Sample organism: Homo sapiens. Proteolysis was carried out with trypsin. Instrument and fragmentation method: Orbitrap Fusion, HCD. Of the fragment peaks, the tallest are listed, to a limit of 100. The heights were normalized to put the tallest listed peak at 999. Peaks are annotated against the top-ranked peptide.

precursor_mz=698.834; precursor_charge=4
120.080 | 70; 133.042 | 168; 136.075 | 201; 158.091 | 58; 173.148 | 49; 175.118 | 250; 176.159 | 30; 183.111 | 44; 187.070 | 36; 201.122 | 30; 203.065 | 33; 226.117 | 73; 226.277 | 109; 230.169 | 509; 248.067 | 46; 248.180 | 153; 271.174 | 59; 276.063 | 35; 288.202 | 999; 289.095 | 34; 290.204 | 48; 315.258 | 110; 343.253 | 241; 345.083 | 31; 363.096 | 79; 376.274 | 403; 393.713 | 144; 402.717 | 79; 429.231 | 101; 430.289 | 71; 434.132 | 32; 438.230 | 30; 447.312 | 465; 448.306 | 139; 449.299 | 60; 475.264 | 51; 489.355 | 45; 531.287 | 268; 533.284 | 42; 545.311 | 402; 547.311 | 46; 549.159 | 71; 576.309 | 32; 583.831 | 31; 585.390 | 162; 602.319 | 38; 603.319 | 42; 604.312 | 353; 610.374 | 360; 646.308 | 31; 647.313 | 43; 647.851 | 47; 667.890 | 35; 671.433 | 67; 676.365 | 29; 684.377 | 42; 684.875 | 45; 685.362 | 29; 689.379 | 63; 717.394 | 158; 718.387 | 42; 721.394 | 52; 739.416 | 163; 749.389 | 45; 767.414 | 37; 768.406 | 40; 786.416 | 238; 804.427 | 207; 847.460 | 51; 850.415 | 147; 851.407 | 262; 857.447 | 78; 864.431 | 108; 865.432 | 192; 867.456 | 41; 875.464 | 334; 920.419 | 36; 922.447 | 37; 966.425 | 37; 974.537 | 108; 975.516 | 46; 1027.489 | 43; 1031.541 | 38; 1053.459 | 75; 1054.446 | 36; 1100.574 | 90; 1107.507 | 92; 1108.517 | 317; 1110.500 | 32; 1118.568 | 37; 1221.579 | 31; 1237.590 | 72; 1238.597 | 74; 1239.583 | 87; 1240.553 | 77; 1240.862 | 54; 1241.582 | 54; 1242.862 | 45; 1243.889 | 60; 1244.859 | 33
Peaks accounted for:
  133.042 C(cam) immonium
  136.075 Y immonium
  230.169 tag ion
  345.083 internal-C[+57.0215]SD-18
  363.096 internal-C[+57.0215]SD
  376.274 y1
  430.289 y2-17
  434.132 internal-C[+57.0215]SDA
  447.312 y2
  475.264 b3
  604.312 b4
  610.374 y3
  717.394 b5
  739.416 y4
  786.416 b6-18
  804.427 b6
  857.447 b7-18
  875.464 b7
  974.537 b8
  1031.541 b9
  1100.574 b10-18
Ranked matches:
  [+229.1629]-SGTELSAVGSVC[+57.0215]SDADC[+57.0215]QEYAK[+229.1629] - almost certain, 99%
Modified residues: a TMT 6/10/11-plex tag on the N-terminus, carbamidomethylation on C12, carbamidomethylation on C17 and a TMT 6/10/11-plex tag on K22; Chemical formula: C109[13C]8H188N28[15N]2O44S2; Monoisotopic mass: 2791.3046 Da; Share of listed intensity explained: 37%; Bond coverage: 11 of 21; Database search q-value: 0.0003; From protein: E3 ubiquitin-protein ligase MYCBP2 (MYCBP2, O75592); Measured neutral mass: 2791.307 Da